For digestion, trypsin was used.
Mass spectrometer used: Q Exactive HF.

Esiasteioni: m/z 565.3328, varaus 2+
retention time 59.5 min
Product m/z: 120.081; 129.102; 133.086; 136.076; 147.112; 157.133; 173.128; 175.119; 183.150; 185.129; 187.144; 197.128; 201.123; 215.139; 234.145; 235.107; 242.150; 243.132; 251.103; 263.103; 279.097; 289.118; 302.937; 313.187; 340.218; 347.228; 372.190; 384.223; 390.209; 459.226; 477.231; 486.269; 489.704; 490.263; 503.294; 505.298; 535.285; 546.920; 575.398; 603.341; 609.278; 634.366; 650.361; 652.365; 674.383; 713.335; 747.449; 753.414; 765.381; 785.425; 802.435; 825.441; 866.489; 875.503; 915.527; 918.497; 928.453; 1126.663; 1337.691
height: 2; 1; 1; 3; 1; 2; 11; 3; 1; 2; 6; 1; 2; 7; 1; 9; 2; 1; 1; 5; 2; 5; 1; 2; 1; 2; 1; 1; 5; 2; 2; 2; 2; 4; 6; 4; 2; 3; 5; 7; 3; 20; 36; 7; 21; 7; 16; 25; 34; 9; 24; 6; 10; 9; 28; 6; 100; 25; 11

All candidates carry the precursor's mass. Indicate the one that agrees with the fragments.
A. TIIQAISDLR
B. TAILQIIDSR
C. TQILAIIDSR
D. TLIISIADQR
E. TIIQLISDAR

Choose A, TIIQAISDLR.

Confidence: near certain, 99%
Fragment annotation: y8 = 915.53, y7 = 802.44, y6 = 674.38, b2 = 215.14, y5 = 603.34, b8-NH3 = 825.44, a2 = 187.14, y4 = 490.26, y1 = 175.12, internal IQA = 313.19, b2-H2O = 197.13
Probable co-eluting peptide: DFITFGTLSK, 2+, precursor 564.80. Ions: y1 = 147.11, y2 = 234.15, b2 = 263.10, y3 = 347.23, b4 = 477.23, y5 = 505.30, y6 = 652.37, y7 = 753.41